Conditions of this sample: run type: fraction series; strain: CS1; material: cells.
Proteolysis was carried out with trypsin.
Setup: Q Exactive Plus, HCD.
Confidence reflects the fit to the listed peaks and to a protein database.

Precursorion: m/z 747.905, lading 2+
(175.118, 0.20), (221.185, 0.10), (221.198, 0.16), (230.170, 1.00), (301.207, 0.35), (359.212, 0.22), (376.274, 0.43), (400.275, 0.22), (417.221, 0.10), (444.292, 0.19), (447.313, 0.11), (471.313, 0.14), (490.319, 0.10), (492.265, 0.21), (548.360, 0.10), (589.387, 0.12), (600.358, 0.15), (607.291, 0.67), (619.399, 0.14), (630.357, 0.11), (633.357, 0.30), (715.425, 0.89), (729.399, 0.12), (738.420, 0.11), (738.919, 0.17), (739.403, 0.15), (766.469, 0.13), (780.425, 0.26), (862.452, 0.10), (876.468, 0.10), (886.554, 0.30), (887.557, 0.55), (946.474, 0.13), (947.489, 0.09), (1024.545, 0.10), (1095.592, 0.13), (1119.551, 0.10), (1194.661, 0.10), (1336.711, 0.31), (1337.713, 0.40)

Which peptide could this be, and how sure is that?
(tmt)-ELQDFPC(cam)K(tmt) (high, 98%)

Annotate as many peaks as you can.
230.170 [intact tag] | 359.212 [b1] | 376.274 [y1] | 600.358 [b3] | 633.357 [y3] | 780.425 [y4] | 862.452 [b5]

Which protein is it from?
Lipoprotein (DQK91_13625, A0A6P1ZEJ6), residues 134 to 141.